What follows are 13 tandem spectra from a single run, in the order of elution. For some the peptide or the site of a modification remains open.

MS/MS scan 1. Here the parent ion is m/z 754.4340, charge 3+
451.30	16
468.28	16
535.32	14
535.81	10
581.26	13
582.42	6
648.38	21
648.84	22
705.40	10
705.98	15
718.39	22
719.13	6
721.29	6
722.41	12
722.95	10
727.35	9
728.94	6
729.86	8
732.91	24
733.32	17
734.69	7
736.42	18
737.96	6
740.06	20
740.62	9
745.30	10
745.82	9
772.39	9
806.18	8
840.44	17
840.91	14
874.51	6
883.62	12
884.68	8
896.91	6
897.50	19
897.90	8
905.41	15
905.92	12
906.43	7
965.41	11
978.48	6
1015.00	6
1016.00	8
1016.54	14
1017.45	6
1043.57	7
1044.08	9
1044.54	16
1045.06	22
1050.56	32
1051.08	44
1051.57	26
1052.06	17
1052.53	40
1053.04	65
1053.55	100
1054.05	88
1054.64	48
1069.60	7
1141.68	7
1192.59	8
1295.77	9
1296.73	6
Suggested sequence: [+304.2071]-YLHSC[+57.0215]PESVK[+304.2071]K[+304.2071] with an M+1 precursor
Confidence: 99%
Labelled peaks: y1 = 451.30, b1 = 468.28, y4(2+) = 535.32, b2 = 581.26, b2 13C = 582.42, y6(2+) = 648.84, b3 = 718.39, y8(2+) = 772.39, y9(2+) = 840.44, y2 = 883.62, y2 13C = 884.68, b10(2+) = 905.41, b5 = 965.41, b6-H2O = 1044.54, y4 = 1069.60, y6 = 1295.77, y6 13C = 1296.73

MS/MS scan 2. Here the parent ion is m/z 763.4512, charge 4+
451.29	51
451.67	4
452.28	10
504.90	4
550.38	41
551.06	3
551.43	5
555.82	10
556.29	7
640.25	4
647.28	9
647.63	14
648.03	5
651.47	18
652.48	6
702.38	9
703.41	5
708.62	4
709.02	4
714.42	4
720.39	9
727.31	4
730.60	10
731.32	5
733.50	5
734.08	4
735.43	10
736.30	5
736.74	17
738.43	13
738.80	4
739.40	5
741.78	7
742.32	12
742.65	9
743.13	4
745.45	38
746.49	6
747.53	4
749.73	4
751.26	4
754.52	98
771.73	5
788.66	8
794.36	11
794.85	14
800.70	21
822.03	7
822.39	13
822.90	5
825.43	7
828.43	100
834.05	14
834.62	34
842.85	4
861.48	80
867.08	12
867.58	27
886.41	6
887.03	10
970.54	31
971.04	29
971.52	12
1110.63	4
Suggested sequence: [+304.2071]-K[+304.2071]K[+304.2071]EVDATSPAPSTSSTVK[+304.2071] with an M+1 precursor
Confidence: 99%
Labelled peaks: y1 = 451.29, y2 = 550.38, y8(2+) = 555.82, b10(3+) = 647.63, y3 = 651.47, y3 13C = 652.48, y4-H2O = 720.39, y12(2+) = 734.08, y4 = 738.43, b13(3+) = 742.65, b15(3+) = 800.70, y5 = 825.43, y15-H2O(2+) or b17(3+) = 867.58, b10(2+) = 970.54, y8 = 1110.63

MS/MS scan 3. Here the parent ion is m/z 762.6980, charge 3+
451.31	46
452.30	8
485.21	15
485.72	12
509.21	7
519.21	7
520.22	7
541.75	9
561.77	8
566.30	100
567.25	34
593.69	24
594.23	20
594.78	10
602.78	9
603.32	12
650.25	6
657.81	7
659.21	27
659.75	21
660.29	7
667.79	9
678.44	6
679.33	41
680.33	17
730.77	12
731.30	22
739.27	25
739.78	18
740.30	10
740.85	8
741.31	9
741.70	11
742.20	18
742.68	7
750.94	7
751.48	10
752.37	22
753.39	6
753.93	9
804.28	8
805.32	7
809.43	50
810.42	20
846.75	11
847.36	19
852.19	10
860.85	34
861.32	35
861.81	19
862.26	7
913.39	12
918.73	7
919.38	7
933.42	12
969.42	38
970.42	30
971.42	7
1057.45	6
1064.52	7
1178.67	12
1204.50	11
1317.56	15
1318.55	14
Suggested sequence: [+304.2071]-GM[+15.9949]GLSM[+31.9898]GSMIC[+57.0215]GWDK[+304.2071]
Confidence: 40%
Competing matches: [+304.2071]-GMGLSM[+31.9898]GSM[+15.9949]IC[+57.0215]GWDK[+304.2071] (confidence 40%); [+304.2071]-GM[+15.9949]GLSMGSM[+31.9898]IC[+57.0215]GWDK[+304.2071] (confidence 10%)
Labelled peaks for the leading candidate: y1 = 451.31, y1 13C = 452.30, b2 = 509.21, y6(2+) = 541.75, y2 = 566.30, y2 13C = 567.25, b9-H2O(2+) = 593.69, b9(2+) = 602.78, b10-H2O(2+) = 650.25, b10(2+) = 659.21, b4 or y9(2+) = 679.33, b11(2+) = 739.27, y3 = 752.37, y3 13C = 753.39, y11(2+) = 804.28, y4 = 809.43, y4 13C = 810.42, y12(2+) or b13(2+) = 860.85, y5 = 969.42, y5 13C = 970.42, y6-H2O = 1064.52, b9 = 1204.50, b10 = 1317.56, b10 13C = 1318.55

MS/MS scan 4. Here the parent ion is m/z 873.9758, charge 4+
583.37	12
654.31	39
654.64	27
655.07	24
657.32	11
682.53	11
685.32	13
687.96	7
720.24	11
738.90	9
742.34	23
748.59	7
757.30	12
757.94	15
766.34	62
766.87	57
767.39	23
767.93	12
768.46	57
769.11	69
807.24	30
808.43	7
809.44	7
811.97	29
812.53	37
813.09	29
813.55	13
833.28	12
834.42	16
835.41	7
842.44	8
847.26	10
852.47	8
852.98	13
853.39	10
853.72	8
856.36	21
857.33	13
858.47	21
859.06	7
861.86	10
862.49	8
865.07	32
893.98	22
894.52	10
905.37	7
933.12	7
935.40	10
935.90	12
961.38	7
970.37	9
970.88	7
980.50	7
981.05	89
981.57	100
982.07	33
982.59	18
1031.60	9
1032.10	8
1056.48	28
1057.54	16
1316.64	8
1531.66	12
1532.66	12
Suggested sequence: [+304.2071]-SSSLEM[+15.9949]TPYNTPQLSPATTPANK[+304.2071]K[+304.2071] with an M+1 precursor
Confidence: 90%
Labelled peaks: y5(2+) = 583.37, y13(3+) = 654.64, y8(2+) or y15-H2O(3+) = 720.24, b11(2+) = 766.34, y9(2+) = 768.46, y10(2+) = 811.97, b14(2+) = 935.90, y13(2+) = 981.57, y14(2+) = 1031.60, b7 = 1056.48, b7 13C = 1057.54, b9 = 1316.64, b11 = 1531.66, b11 13C = 1532.66

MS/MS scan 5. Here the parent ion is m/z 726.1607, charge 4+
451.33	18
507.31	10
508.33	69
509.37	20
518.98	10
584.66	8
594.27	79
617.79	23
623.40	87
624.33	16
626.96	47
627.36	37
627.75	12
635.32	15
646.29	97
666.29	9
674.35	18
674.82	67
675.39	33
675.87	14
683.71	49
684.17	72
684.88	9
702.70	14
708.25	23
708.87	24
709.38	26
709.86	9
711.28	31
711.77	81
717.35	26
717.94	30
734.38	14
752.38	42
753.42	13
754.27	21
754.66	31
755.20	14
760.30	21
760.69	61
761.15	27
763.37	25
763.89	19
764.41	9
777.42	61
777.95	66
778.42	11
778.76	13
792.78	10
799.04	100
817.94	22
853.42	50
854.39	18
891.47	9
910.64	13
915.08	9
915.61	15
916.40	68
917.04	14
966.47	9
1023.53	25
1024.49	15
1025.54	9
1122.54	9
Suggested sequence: [+304.2071]-K[+304.2071]LYGAQFHPEVGLTEN[+0.9840]GK[+304.2071]
Confidence: 98%
Labelled peaks: y1 = 451.33, b3(2+) = 507.31, y2 = 508.33, y2 13C = 509.37, b10(3+) = 594.27, y3 = 623.40, y3 13C = 624.33, b11(3+) = 627.36, b12(3+) = 646.29, y10(2+) = 674.82, b7(2+) = 708.87, y4-H2O or y11-H2O(2+) = 734.38, y4 = 752.38, y4 13C = 753.42, b15(3+) = 760.69, b8(2+) = 777.42, b16(3+) = 799.04, y5 = 853.42, y5 13C = 854.39, y14(2+) = 916.40, y6 = 966.47, y7 = 1023.53, y7 13C = 1024.49, y8 = 1122.54

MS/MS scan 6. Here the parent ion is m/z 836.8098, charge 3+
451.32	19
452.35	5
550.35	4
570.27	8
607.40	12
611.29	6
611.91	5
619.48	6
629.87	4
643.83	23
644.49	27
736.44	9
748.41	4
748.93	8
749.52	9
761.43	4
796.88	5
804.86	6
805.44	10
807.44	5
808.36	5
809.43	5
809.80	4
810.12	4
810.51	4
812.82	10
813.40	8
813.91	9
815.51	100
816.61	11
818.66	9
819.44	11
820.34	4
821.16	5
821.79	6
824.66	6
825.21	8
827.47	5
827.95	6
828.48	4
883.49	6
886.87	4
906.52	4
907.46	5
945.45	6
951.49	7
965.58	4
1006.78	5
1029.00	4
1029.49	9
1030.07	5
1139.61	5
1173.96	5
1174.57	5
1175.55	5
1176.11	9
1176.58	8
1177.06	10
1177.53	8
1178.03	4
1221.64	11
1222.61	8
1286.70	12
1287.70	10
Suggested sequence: [+304.2071]-C[+57.0215]K[+304.2071]ELFPIQM[+15.9949]EGVK[+304.2071] with an M+1 precursor
Confidence: 99%
Labelled peaks: y1 = 451.32, y1 13C = 452.35, y2 = 550.35, b4(2+) = 570.27, y3 = 607.40, y8(2+) = 611.29, b5(2+) = 643.83, y4 = 736.44, b7(2+) = 748.93, b8(2+) = 812.82, y5 = 883.49, b12(2+) = 1029.49, b4 = 1139.61, y8 = 1221.64, y8 13C = 1222.61, b5 = 1286.70, b5 13C = 1287.70

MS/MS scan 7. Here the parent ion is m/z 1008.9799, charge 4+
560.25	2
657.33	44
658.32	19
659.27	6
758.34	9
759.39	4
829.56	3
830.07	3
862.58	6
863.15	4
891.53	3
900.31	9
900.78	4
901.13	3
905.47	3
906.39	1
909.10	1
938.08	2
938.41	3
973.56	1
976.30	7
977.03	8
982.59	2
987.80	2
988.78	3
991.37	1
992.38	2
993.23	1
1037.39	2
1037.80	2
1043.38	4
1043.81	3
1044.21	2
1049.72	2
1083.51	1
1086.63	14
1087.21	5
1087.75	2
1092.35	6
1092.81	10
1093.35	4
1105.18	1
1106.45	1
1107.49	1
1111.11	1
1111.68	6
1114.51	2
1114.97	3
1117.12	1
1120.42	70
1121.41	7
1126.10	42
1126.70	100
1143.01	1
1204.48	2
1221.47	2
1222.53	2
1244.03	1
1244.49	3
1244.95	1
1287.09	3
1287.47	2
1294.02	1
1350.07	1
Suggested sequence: [+304.2071]-M[+15.9949]SFSSNLNHYGMTHVASVSDVLLDNSFTPPC[+57.0215]QR with an M+1 precursor
Confidence: 65%
Competing matches: [+304.2071]-MSFSSNLNHYGM[+15.9949]THVASVSDVLLDNSFTPPC[+57.0215]QR with an M+1 precursor (confidence 25%)
Labelled peaks for the leading candidate: y5 = 657.33, y6 = 758.34, y6 13C = 759.39, b22(3+) = 900.31, y7 = 905.47, y7 13C = 906.39, b17(2+) = 1092.81, b28(3+) = 1126.10

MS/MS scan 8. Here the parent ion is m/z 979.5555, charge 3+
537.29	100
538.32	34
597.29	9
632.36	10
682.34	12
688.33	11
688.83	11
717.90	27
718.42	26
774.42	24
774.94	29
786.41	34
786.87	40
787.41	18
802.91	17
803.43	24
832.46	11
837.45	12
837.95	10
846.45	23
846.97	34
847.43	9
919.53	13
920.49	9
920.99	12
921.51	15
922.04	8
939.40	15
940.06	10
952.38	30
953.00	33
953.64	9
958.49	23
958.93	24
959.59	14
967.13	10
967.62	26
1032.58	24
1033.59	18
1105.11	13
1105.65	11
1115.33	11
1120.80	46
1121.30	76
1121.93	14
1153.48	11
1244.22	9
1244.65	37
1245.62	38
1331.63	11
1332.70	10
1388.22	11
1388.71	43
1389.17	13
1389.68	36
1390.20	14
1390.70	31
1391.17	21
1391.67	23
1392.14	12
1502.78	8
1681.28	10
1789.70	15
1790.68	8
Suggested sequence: [+304.2071]-VARPPAAPELGALGSPDLSSLSLAVSR with an M+1 precursor
Confidence: 90%
Labelled peaks: b9(2+) = 597.29, y6 = 632.36, b11(2+) = 682.34, b12(2+) = 717.90, b13(2+) = 774.94, y16(2+) = 786.87, b14(2+) = 803.43, y8 = 832.46, b15-H2O(2+) = 837.45, b15(2+) = 846.97, y9 = 919.53, y9 13C = 920.49, b17(2+) = 953.00, b7 = 967.62, y10 = 1032.58, y10 13C = 1033.59, y24(2+) = 1153.48, y12 = 1244.65, y13 = 1331.63, y13 13C = 1332.70, y14 = 1388.71

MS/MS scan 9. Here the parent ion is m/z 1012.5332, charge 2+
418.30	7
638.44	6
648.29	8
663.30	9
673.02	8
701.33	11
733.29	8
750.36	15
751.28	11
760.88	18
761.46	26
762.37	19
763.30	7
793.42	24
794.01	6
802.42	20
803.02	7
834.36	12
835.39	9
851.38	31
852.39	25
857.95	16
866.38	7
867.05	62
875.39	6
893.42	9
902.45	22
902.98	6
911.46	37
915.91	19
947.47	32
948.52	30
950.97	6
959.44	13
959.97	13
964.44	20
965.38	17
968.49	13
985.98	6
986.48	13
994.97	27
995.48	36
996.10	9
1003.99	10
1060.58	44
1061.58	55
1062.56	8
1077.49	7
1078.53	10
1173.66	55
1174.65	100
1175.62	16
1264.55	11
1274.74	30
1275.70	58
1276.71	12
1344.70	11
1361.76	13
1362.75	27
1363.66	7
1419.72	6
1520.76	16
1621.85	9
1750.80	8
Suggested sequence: [+304.2071]-INTQWLLTSGTTEANA
Confidence: 90%
Labelled peaks: b1 = 418.30, y7 = 663.30, y8-NH3 = 733.29, y8 = 750.36, b4 = 761.46, y9-NH3 = 834.36, y9 = 851.38, b5 = 947.47, y10 = 964.44, b6 = 1060.58, y11 = 1077.49, b7 = 1173.66, b8 = 1274.74, b9-NH3 = 1344.70, b9 = 1361.76

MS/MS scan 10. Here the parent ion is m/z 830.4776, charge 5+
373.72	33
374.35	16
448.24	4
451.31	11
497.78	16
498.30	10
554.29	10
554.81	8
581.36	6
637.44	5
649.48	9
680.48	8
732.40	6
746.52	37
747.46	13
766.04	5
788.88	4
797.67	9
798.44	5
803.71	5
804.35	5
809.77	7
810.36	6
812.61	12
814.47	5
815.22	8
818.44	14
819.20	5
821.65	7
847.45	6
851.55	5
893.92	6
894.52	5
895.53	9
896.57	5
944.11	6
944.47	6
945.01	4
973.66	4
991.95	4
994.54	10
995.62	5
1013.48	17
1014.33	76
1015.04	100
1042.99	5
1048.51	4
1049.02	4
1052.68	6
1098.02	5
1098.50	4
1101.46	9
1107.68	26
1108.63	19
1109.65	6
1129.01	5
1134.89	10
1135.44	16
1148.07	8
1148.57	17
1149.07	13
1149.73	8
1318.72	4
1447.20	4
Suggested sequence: [+304.2071]-YIVSQVLPNPPQAVNNYK[+304.2071]EEPVIVTPPTK[+304.2071] with an M+1 precursor
Confidence: 90%
Labelled peaks: y4(2+) = 373.72, y1 = 451.31, b6(2+) = 497.78, b2 = 581.36, y3 = 649.48, b3 = 680.48, y4 = 746.52, y4 13C = 747.46, y5 = 847.45, b5 = 895.53, b5 13C = 896.57, y12(2+) = 973.66, b6 = 994.54, b6 13C = 995.62, y22(3+) = 1014.33, b17(2+) = 1101.46, b7 = 1107.68, b7 13C = 1108.63

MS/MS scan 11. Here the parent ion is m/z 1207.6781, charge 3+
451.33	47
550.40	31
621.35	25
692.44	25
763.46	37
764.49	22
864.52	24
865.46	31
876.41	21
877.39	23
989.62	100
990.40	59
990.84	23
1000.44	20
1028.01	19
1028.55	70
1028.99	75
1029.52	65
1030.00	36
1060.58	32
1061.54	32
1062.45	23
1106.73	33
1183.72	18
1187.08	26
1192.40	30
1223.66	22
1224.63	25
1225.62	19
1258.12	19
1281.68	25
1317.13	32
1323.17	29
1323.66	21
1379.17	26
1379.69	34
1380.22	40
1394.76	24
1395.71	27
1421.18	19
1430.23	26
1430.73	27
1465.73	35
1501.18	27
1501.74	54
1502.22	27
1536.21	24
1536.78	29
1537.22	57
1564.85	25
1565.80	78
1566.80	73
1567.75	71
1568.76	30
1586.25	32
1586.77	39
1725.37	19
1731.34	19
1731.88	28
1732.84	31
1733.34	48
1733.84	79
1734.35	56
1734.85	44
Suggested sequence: [+304.2071]-SLQENIAYGLTQK[+304.2071]PTMEEITAAAVK[+304.2071] with an M+2 precursor
Confidence: 65%
Competing matches: [+304.2071]-SLQEN[+0.9840]IAYGLTQK[+304.2071]PTMEEITAAAVK[+304.2071] with an M+1 precursor (confidence 30%)
Labelled peaks for the leading candidate: y1 = 451.33, y2 = 550.40, y3 = 621.35, y4 = 692.44, y5 = 763.46, y5 13C = 764.49, y6 = 864.52, b5 = 876.41, b6 = 989.62, b13(2+) = 1028.55, b7 = 1060.58, y8 = 1106.73, b16-H2O(2+) = 1183.72, b8 = 1223.66, y12 = 1564.85

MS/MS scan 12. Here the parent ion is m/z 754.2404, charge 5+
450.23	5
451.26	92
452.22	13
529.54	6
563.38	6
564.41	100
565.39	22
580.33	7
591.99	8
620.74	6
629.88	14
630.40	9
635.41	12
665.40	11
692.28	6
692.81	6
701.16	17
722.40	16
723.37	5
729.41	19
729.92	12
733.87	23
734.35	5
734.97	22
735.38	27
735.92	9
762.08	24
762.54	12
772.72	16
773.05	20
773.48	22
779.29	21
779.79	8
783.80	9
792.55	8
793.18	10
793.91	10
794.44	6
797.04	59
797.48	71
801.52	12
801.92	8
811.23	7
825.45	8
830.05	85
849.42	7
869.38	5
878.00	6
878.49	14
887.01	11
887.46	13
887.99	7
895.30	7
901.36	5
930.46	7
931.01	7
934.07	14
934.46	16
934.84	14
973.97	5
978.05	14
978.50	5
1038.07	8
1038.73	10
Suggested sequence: [+304.2071]-K[+304.2071]VPILVAQEGESSQQLNDSSVIISALK[+304.2071] with an M+1 precursor
Confidence: 98%
Labelled peaks: y1 = 451.26, y1 13C = 452.22, y2 = 564.41, y2 13C = 565.39, b6(2+) = 629.88, y3 = 635.41, b7(2+) = 665.40, y4 = 722.40, y4 13C = 723.37, b11(2+) = 887.01, b13(2+) = 973.97, b14(2+) = 1038.07

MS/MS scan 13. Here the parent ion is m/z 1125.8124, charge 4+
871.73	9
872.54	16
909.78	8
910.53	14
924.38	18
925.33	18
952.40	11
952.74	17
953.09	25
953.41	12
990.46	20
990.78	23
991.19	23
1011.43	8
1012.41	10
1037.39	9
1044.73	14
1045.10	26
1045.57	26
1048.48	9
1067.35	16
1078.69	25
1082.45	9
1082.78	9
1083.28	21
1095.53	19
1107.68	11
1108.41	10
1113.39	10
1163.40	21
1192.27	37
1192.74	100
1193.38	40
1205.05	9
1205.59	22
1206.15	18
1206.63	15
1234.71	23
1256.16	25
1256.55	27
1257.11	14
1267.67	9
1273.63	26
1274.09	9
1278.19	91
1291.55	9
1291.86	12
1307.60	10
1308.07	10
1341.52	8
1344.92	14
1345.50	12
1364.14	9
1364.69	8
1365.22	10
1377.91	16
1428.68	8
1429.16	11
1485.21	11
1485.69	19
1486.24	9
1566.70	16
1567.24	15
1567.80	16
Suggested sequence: [+304.2071]-EDPTVSALLTSEK[+304.2071]DWQGFLELYLQNSPEAC[+57.0215]DYGL with an M+3 precursor
Confidence: 80%
Competing matches: anything else (confidence 20%)
Labelled peaks: y8 = 924.38, b13(2+) = 990.78, y9 = 1011.43

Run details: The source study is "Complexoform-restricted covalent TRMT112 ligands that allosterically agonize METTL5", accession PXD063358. Sampled organism(s): Homo sapiens. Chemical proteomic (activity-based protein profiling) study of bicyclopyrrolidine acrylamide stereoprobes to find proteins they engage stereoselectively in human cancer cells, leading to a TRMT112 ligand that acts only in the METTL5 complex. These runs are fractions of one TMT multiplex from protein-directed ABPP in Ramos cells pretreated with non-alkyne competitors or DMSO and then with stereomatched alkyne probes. Sample conditions: strain: Ramos; material: cells; extract: streptavidin enrichment of probe-labelled proteins (protein-directed ABPP); method: TMT multiplex, MS3, Orbitrap; multiplexed conditions: DMSO or competitors FWG-1A, FWG-1B, FWG-2A, FWG-2B (50 µM, 3 h) followed by alkyne probes FWG-3A, FWG-3B, FWG-4A, FWG-4B (10 µM, 1 h); fraction: 09. The protease here was trypsin. Frag. method: CID. Fragments were measured at unit resolution, so match them within 0.5 m/z.